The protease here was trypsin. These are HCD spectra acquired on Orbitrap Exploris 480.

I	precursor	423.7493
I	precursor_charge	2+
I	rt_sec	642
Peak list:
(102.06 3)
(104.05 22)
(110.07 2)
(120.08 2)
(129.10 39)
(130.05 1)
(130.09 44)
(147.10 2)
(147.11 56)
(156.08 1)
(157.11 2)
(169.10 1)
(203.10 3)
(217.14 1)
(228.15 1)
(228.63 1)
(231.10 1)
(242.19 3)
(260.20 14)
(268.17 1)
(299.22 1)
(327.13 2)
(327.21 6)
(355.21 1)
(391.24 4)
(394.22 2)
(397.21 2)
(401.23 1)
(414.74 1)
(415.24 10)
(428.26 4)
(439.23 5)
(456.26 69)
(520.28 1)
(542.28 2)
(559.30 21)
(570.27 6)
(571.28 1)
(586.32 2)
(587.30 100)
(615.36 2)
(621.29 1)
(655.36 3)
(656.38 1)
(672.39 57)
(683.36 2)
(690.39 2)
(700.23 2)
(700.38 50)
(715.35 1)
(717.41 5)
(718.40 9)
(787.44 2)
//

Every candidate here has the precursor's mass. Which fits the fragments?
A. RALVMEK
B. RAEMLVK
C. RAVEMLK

C
Tally of matched b and y ions: 4 for A, 4 for B and 11 for C.

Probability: 99%
Fragment annotation: 587.30 = b5, 456.26 = b4, 672.39 = a6, 147.11 = y1, 700.38 = b6, 130.09 = y1-NH3, 129.10 = y1-H2O, 104.05 = immonium M, 559.30 = a5, 260.20 = y2, 415.24 = precursor-NH3 2+, 327.21 = b3, 570.27 = b5-NH3, 439.23 = b4-NH3, 428.26 = a4, 391.24 = y3, 242.19 = y2-H2O, 102.06 = immonium E, 690.39 = y6, 683.36 = b6-NH3, 228.63 = b4 2+, 299.22 = a3, 520.28 = y4, 228.15 = b2